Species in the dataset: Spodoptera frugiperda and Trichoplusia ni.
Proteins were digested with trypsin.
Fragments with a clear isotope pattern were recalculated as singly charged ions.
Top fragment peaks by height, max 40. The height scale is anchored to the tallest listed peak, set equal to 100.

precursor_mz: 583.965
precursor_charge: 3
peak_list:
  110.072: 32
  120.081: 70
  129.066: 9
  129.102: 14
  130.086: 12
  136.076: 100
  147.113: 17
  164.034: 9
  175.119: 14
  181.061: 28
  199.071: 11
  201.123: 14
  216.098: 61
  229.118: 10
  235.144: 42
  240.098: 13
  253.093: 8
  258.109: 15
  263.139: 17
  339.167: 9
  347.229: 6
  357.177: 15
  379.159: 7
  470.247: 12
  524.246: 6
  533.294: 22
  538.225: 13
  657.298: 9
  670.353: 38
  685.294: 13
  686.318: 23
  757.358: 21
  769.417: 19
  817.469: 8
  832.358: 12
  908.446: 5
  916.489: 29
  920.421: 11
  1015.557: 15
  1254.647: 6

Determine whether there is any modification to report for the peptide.
No, none.

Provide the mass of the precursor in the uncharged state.
Applying (m/z − 1.00728) × 3 yields 1748.873 Da.

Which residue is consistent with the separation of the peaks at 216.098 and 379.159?
The interval measures 163.061 and matches tyrosine (Y), residue mass 163.063.

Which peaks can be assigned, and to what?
{"147.113": "y_1", "347.229": "y_3", "533.294": "y_5", "670.353": "y_6", "769.417": "y_7", "916.489": "y_8", "1015.557": "y_9", "216.098": "b_2", "379.159": "b_3", "129.102": "y_1-H2O", "130.086": "y_1-NH3", "1254.647": "y_11-H2O", "199.071": "b_2-NH3", "201.123": "SL internal", "229.118": "VE internal", "235.144": "YV-CO internal", "240.098": "EQ-H2O internal", "258.109": "EQ internal", "263.139": "YV internal", "339.167": "VEQ-H2O internal", "357.177": "VEQ internal", "110.072": "immonium H", "120.081": "immonium F", "136.076": "immonium Y"}

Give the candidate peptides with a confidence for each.
SQYVEQVFVHGESLK
How sure: high